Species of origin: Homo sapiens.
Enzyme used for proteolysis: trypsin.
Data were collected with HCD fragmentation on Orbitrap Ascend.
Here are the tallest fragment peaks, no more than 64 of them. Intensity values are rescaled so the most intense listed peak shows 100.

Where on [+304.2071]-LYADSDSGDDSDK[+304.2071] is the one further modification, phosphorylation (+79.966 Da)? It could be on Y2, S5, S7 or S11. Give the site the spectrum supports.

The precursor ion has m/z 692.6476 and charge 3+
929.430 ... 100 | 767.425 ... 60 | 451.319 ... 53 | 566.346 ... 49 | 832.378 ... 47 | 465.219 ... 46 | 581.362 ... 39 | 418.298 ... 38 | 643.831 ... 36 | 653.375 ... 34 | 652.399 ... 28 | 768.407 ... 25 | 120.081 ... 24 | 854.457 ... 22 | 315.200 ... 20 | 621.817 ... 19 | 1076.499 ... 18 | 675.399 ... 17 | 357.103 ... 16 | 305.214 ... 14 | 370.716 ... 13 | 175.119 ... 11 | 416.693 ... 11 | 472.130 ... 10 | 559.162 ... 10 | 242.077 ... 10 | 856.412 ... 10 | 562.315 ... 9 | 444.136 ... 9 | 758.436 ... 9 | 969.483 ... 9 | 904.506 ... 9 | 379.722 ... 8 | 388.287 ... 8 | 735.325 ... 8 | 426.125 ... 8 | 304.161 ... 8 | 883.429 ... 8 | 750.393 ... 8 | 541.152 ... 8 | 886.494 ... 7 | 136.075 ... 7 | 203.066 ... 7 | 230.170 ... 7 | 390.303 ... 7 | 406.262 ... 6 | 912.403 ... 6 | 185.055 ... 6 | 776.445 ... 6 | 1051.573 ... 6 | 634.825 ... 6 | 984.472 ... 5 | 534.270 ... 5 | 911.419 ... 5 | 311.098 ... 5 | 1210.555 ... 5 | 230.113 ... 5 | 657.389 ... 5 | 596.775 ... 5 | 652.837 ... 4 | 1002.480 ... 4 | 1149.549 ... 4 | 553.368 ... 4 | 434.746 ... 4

The site of modification is S7; the peptide is [+304.2071]-LYADSDS[+79.9663]GDDSDK[+304.2071]. Compatible with b5 at 854.457 and b6 at 969.483: S7. Not compatible: S5. S7 fits y3 at 653.375, y4 at 768.407 and y5 at 883.429; the alternative, S11, fails to. The modification must be on S7, not on Y2, to fit b2 at 581.362, b3 at 652.399 and b4 at 767.425.

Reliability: 99%
Annotated peaks:
| m/z | ion |
|---|---|
| 451.32 | y1 |
| 566.35 | y2 |
| 653.38 | y3 |
| 768.41 | y4 |
| 883.43 | y5 |
| 418.30 | b1 |
| 581.36 | b2 |
| 652.40 | b3 |
| 767.43 | b4 |
| 854.46 | b5 |
| 969.48 | b6 |
| 750.39 | y4-H2O |
| 1210.56 | b9-H3PO4 |
| 390.30 | a1 |
| 553.37 | a2 |
| 136.08 | imm. Y |
| 305.21 | whole tag |